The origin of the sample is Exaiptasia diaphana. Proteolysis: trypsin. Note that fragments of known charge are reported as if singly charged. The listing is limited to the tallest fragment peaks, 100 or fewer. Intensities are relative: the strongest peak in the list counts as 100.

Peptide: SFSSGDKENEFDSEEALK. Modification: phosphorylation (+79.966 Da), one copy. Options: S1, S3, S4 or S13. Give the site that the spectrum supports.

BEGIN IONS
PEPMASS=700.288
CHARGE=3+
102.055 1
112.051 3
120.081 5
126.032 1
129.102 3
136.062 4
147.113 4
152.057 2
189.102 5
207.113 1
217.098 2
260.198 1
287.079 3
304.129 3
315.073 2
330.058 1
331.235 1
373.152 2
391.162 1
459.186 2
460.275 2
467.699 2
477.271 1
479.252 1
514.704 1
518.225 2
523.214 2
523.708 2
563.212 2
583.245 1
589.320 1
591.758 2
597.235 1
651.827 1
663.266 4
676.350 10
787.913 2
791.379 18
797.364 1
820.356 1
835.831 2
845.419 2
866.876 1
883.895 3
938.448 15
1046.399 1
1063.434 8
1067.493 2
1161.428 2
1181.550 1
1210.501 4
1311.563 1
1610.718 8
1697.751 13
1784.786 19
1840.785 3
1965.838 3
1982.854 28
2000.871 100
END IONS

Judged by b_2 at 315.073 and y_16 at 1784.786, the fit is to S1 and not to S3. ion(s): b_2 at 315.073, y_15 at 1697.751 and y_16 at 1784.786 | fits: S1 | does not fit: S4. When tested against y_7 at 791.379, y_8 at 938.448 and y_16 at 1784.786, the placement at S1 holds and the placement at S13 does not. The modification is located at S1, i.e. S[Phospho]FSSGDKENEFDSEEALK.

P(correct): 85%
Lower-ranked matches: SFS[Phospho]SGDKENEFDSEEALK (10%)
Marked peaks (first sequence): {"imm E": 102.06, "imm F": 120.08, "y_1-H2O": 129.10, "y_1": 147.11, "b_2-H3PO4": 217.10, "y_2": 260.20, "a_2": 287.08, "b_3-H3PO4": 304.13, "b_2": 315.07, "y_3": 331.24, "b_4-H3PO4": 391.16, "y_4": 460.28, "b_9-H3PO4++": 467.70, "b_6-H3PO4": 563.21, "y_5": 589.32, "b_12-H3PO4++": 663.27, "y_6": 676.35, "y_7": 791.38, "b_8-H3PO4": 820.36, "b_15-H3PO4++": 835.83, "y_16-H2O++": 883.90, "y_8": 938.45, "b_10-H3PO4": 1063.43, "y_9": 1067.49, "b_11-H3PO4": 1210.50, "y_14": 1610.72, "y_15": 1697.75, "y_16": 1784.79}